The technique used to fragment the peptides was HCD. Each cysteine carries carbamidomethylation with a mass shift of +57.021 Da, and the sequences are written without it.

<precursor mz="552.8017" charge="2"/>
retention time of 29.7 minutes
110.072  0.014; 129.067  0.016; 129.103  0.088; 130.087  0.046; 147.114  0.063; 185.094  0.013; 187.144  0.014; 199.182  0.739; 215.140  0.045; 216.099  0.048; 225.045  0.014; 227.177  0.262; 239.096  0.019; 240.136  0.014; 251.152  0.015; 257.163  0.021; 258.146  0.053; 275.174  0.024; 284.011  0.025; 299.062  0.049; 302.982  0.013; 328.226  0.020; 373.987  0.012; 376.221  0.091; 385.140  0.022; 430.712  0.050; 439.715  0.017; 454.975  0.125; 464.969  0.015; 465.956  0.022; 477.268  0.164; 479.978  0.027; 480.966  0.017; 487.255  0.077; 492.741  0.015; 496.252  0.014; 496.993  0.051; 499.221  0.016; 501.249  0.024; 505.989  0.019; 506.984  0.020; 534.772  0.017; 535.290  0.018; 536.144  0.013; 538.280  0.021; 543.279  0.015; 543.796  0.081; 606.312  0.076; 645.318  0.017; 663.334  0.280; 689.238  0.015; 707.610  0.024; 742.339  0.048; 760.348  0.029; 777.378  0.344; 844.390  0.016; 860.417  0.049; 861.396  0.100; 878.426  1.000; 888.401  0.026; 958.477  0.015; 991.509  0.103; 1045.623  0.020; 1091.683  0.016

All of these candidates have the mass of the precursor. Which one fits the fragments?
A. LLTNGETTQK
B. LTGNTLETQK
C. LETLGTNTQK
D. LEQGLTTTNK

LLTNGETTQK (A). Tally of matched b and y ions: 14 for A, 8 for B, 6 for C and 4 for D.

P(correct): 0.99
Peak assignments: 129.10 is y1-H2O, 130.09 is y1-NH3, 147.11 is y1, 187.14 is internal-LT-CO, 199.18 is a2, 215.14 is internal-LT, 216.10 is internal-TN, 227.18 is b2, 257.16 is y2-H2O, 258.15 is y2-NH3, 275.17 is y2, 328.23 is b3, 376.22 is y3, 430.71 is y8-H2O^2, 439.72 is y8^2, 477.27 is y4, 487.26 is y9-H2O^2, 496.25 is y9^2, 543.80 is precursor-H2O^2, 606.31 is y5, 645.32 is y6-H2O, 663.33 is y6, 760.35 is y7-NH3, 777.38 is y7, 860.42 is y8-H2O, 861.40 is y8-NH3, 878.43 is y8, 958.48 is b9, 991.51 is y9